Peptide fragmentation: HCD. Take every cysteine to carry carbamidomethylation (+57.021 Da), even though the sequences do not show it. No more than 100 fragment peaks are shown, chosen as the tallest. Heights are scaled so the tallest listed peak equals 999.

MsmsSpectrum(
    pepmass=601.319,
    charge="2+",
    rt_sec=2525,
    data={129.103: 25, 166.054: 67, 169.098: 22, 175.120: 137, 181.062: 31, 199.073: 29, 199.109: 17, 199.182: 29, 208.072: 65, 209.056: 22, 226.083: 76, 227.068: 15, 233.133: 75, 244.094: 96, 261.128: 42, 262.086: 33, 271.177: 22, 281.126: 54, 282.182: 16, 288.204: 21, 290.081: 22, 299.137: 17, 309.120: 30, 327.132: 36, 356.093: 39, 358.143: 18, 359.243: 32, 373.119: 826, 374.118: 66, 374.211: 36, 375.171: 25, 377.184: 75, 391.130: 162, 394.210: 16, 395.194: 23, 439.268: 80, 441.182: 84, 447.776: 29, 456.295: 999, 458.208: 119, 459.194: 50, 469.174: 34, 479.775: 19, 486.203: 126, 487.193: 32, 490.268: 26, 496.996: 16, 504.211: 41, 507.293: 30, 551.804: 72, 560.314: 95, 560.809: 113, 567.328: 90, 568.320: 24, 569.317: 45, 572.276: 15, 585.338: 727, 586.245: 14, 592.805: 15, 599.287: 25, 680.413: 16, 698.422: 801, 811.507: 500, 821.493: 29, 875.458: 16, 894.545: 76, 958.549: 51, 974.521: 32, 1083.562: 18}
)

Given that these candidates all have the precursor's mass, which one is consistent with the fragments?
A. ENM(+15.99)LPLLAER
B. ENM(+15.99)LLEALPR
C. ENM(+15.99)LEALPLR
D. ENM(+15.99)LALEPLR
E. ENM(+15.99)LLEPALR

Candidate E.

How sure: almost certain, 99%
Peak labels:
mz,ion
169.098,internal-PA
175.120,y1
226.083,b2-H2O
227.068,b2-NH3
233.133,internal-M(+15.99)L-CO
244.094,b2
261.128,internal-M(+15.99)L
262.086,internal-NM(+15.99)
271.177,y2-NH3
282.182,internal-PAL
288.204,y2
327.132,b3-CH4SO
359.243,y3
373.119,b3-H2O
374.211,internal-M(+15.99)LL
375.171,internal-NM(+15.99)L
391.130,b3
439.268,y4-NH3
447.776,y8-CH4SO++
456.295,y4
479.775,y8++
486.203,b4-H2O
487.193,b4-NH3
504.211,b4
567.328,y5-H2O
569.317,prec-CH4SO++
585.338,y5
592.805,prec-NH3++
599.287,b5-H2O
680.413,y6-H2O
698.422,y6
811.507,y7
894.545,y8-CH4SO
958.549,y8